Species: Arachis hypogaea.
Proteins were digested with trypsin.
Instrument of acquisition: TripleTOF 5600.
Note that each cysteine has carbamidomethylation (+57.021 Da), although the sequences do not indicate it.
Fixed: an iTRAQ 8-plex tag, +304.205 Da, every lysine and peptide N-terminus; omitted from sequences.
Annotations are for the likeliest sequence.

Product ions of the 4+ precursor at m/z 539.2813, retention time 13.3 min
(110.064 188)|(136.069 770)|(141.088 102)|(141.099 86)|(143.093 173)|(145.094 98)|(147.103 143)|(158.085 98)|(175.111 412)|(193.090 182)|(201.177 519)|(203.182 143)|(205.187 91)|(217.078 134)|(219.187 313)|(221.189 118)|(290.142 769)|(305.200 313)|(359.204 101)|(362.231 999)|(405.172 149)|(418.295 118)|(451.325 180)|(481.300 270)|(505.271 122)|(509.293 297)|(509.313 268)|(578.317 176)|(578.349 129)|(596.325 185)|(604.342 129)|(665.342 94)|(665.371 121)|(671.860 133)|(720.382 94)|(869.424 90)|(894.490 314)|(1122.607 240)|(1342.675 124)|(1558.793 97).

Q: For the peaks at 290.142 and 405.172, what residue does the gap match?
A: Gap of 115.030 observed, consistent with residue mass 115.027 for asparagine (N) with deamidation.

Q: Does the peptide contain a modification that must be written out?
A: Yes, list deamidation on N12.

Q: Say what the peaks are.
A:
- 290.142: y2 +DR
- 405.172: y3 +N(deam)
- 894.490: y5 +GK
- 505.271: y6^2 +D
- 1122.607: y7 +I
- 1342.675: y9 +GY
- 671.860: y9^2
- 1558.793: y11 +SE
- 362.231: b1 +G
- 509.293: b2 +F
- 596.325: b3 +S
- 869.424: b6 +SEG
- 578.317: b3-18
- 665.342: b4-18
- 481.300: a2
- 217.078: internal SE
- 720.382: internal DGKN(deam)

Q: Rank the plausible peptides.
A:
#1 GFSSEGYIDGKN(deam)DR: 99%

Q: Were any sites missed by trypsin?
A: 1 (after K11).

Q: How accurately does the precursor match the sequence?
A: The expected m/z is 539.2785, making the error +5.1 ppm.